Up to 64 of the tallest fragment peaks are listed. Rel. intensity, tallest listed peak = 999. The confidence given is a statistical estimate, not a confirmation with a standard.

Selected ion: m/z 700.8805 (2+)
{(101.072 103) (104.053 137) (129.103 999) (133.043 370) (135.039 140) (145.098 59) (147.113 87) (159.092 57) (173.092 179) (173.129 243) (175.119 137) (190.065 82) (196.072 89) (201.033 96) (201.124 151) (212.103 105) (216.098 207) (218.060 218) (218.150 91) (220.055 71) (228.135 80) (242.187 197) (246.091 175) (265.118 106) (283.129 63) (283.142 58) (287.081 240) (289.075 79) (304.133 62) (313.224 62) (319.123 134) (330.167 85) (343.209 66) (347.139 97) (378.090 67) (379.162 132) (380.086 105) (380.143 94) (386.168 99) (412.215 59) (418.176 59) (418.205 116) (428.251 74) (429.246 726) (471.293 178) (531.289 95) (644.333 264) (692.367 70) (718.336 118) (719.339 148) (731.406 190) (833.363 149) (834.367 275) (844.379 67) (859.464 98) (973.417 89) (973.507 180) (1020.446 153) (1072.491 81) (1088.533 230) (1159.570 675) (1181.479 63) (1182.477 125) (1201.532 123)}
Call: LKADNQSLINER (99%)
Precursor error: +3.2 ppm
Intensity explained: 25%
Protein match: GRIP and coiled-coil domain-containing protein 2-like (LOC116301995, A0A6P8IJG5)
Measured neutral mass: 1399.746 Da
Assignments:
{(101.072 103)[Imm-Q] (104.053 137)[unassigned] (129.103 999)[unassigned] (133.043 370)[unassigned] (135.039 140)[unassigned] (145.098 59)[unassigned] (147.113 87)[unassigned] (159.092 57)[unassigned] (173.092 179)[unassigned] (173.129 243)[unassigned] (175.119 137)[y1] (190.065 82)[unassigned] (196.072 89)[unassigned] (201.033 96)[unassigned] (201.124 151)[unassigned] (212.103 105)[unassigned] (216.098 207)[unassigned] (218.060 218)[unassigned] (218.150 91)[unassigned] (220.055 71)[unassigned] (228.135 80)[unassigned] (242.187 197)[b2] (246.091 175)[unassigned] (265.118 106)[unassigned] (283.129 63)[unassigned] (283.142 58)[unassigned] (287.081 240)[unassigned] (289.075 79)[unassigned] (304.133 62)[unassigned] (313.224 62)[b3] (319.123 134)[unassigned] (330.167 85)[unassigned] (343.209 66)[unassigned] (347.139 97)[unassigned] (378.090 67)[unassigned] (379.162 132)[unassigned] (380.086 105)[unassigned] (380.143 94)[unassigned] (386.168 99)[unassigned] (412.215 59)[unassigned] (418.176 59)[unassigned] (418.205 116)[y3] (428.251 74)[b4] (429.246 726)[unassigned] (471.293 178)[unassigned] (531.289 95)[y4] (644.333 264)[y11 2+] (692.367 70)[prec-NH3 2+] (718.336 118)[unassigned] (719.339 148)[unassigned] (731.406 190)[y6] (833.363 149)[unassigned] (834.367 275)[unassigned] (844.379 67)[unassigned] (859.464 98)[y7] (973.417 89)[unassigned] (973.507 180)[y8] (1020.446 153)[unassigned] (1072.491 81)[unassigned] (1088.533 230)[y9] (1159.570 675)[y10] (1181.479 63)[unassigned] (1182.477 125)[unassigned] (1201.532 123)[unassigned]}

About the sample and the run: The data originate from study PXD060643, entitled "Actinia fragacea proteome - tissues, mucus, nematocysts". Sample organism: Actinia fragacea. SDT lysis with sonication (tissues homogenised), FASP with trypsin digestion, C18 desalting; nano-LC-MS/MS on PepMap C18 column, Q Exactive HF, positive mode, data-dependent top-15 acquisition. Recorded for this sample: extract: SDT buffer protein extract, trypsin digest. Protein cleavage by trypsin. Spectra were acquired by HCD fragmentation; the instrument was Q Exactive HF.